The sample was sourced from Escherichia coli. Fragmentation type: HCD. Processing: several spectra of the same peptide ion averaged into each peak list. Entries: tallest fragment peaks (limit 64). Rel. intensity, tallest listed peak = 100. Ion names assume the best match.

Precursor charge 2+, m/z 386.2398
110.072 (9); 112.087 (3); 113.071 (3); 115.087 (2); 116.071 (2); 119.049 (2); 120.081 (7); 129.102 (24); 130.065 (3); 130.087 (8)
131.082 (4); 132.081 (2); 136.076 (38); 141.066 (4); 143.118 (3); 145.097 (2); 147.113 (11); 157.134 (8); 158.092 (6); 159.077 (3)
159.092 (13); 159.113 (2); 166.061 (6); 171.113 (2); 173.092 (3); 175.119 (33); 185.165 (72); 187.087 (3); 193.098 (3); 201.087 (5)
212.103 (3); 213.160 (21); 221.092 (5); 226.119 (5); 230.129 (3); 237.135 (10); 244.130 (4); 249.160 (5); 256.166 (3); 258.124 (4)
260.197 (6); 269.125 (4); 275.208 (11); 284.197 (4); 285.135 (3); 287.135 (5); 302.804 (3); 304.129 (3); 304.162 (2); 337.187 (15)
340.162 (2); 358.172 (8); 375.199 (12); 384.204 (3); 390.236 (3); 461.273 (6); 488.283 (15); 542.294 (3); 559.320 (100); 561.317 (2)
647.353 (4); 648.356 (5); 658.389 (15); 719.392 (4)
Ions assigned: 112.087: imm(R-NH3) | 143.118: internal VA-CO | 158.092: y1-NH3 | 171.113: internal VA | 173.092: internal AE-CO | 175.119: y1 | 185.165: a2 | 201.087: internal AE | 213.160: b2 | 256.166: internal ALA | 284.197: b3 | 287.135: y2-NH3 | 304.162: y2 | 358.172: y3-NH3 | 375.199: y3 | 488.283: y4 | 542.294: y5-NH3 | 559.320: y5 | 658.389: y6
Peptide matches:
  LVALAER [99%]
PTMs: none; Elemental formula: C34H62N10O10; Calculated mass: 770.4650 Da; Intensity explained: 53%